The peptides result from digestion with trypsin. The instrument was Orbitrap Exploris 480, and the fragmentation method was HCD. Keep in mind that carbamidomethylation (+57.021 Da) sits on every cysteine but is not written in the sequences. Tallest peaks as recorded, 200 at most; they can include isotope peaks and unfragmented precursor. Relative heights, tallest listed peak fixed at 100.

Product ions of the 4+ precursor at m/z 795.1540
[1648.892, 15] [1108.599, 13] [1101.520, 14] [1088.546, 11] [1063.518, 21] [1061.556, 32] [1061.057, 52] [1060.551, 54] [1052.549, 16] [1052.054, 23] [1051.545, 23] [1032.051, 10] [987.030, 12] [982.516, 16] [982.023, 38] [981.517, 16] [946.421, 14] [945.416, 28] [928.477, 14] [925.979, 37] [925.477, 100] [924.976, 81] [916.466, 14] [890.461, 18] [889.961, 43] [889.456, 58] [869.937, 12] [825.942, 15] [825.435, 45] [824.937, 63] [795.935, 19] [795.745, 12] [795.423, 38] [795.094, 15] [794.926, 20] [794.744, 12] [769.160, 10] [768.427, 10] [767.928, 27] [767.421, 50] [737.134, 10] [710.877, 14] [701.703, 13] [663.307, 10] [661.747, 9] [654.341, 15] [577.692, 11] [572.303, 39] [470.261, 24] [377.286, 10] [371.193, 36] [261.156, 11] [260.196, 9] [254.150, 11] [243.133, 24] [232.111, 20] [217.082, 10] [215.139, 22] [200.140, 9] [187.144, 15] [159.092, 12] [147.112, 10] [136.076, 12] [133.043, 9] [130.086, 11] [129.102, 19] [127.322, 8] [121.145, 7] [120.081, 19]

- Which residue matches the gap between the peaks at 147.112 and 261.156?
  gap=114.044; residue=asparagine (N); residue mass=114.043

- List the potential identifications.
  LEQVSSDEGIGTLAEN(+0.98)LLEALREHPDVNK
Chance of being right: 99%

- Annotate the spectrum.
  {"129.10": "y1-H2O", "130.09": "y1-NH3", "147.11": "y1", "215.14": "a2", "243.13": "b2", "261.16": "y2", "371.19": "b3", "470.26": "b4", "572.30": "y5", "654.34": "y11²⁺", "710.88": "y12²⁺", "767.42": "y13²⁺", "767.93": "y13²⁺ M+1", "768.43": "y13²⁺ M+2", "824.94": "y14²⁺", "825.44": "y14²⁺ M+1", "825.94": "y14²⁺ M+2", "889.46": "y15²⁺", "889.96": "y15²⁺ M+1", "890.46": "y15²⁺ M+2", "916.47": "y16-NH3²⁺", "924.98": "y16²⁺", "925.48": "y16²⁺ M+1", "925.98": "y16²⁺ M+2", "945.42": "b9", "946.42": "b9 M+1", "981.52": "y17²⁺", "1032.05": "y18²⁺", "1051.55": "y19-H2O²⁺", "1052.05": "y19-H2O²⁺ M+1", "1052.55": "y19-H2O²⁺ M+2", "1060.55": "y19²⁺", "1061.06": "y19²⁺ M+1", "1061.56": "y19²⁺ M+2"}

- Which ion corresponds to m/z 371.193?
  The signal at m/z 371.193 corresponds to b3, namely the first 3 residues (LEQ), charge 1+.